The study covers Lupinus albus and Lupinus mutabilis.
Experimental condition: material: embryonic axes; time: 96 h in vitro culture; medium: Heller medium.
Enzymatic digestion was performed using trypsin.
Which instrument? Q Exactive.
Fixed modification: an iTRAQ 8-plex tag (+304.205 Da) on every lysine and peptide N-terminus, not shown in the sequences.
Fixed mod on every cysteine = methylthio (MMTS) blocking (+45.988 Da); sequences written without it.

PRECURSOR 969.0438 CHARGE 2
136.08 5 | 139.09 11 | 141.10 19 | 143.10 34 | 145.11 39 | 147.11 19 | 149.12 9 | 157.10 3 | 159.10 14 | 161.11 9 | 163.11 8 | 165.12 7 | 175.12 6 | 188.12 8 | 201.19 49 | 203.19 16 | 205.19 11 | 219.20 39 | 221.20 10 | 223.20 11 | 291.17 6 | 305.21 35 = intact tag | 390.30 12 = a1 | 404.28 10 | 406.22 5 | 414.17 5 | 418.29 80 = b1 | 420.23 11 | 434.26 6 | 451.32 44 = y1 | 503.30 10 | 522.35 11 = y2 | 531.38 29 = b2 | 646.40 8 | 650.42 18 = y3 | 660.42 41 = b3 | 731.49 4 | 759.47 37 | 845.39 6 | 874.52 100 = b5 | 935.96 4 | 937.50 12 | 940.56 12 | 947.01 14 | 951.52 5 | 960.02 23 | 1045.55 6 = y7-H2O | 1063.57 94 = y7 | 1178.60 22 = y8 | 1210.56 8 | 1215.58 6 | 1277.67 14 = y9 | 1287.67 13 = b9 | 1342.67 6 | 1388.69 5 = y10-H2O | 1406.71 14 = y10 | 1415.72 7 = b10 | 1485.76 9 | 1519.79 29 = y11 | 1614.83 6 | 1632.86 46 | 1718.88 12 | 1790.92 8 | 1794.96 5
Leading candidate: ILEVDPSNDQAK
Estimated confidence: 0.50
Next best: IIEVDPSNDQAK, 0.50
Leucine and isoleucine cannot be told apart here.
Measured neutral mass: 1936.073 Da